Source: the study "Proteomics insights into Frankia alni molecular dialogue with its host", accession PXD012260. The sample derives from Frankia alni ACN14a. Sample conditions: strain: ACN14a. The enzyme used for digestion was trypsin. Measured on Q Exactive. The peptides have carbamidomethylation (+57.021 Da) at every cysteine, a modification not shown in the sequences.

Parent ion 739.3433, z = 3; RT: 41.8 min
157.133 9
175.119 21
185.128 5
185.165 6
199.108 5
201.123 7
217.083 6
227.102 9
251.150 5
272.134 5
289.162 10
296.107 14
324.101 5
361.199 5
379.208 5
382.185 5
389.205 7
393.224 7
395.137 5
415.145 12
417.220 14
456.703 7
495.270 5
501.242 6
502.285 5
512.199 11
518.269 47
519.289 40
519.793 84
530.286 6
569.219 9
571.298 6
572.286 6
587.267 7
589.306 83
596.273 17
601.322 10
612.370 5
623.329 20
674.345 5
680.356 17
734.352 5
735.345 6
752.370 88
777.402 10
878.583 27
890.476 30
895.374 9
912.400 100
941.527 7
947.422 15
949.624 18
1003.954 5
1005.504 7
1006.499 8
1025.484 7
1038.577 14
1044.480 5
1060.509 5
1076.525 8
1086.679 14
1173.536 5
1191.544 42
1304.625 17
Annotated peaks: 175.119 [y1], 251.150 [int(HL)], 272.134 [y2-NH3], 289.162 [y2], 296.107 [int(CY-CO)], 324.101 [int(CY)], 379.208 [int(HLQ)], 382.185 [b3], 389.205 [b7++], 395.137 [int(CYA)], 415.145 [int(PSDD)], 417.220 [y3], 456.703 [y7++], 495.270 [b4], 501.242 [y4-NH3], 512.199 [int(PPSDD)], 518.269 [y4], 571.298 [y5-H2O], 572.286 [y5-NH3], 587.267 [b11-H2O++], 589.306 [y5], 596.273 [b11++], 623.329 [b5], 680.356 [b6], 734.352 [y6-H2O], 735.345 [y6-NH3], 752.370 [y6], 777.402 [b7], 895.374 [y7-NH3], 912.400 [y7], 1025.484 [y8], 1076.525 [b10], 1173.536 [b11-H2O], 1191.544 [b11], 1304.625 [b12]
ID: FPHLQGPPSDDICYATQNR
Match confidence: 99%
Modifications: only the fixed ones
Molecular formula: C96H142N28O31S
Matched intensity: 63%
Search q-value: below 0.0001
Source protein: 4-hydroxy-3-methylbut-2-enyl diphosphate reductase (ispH, Q0RCQ1)
Location: 206-224
Stretches of unproven order: F1-H3, P8-D10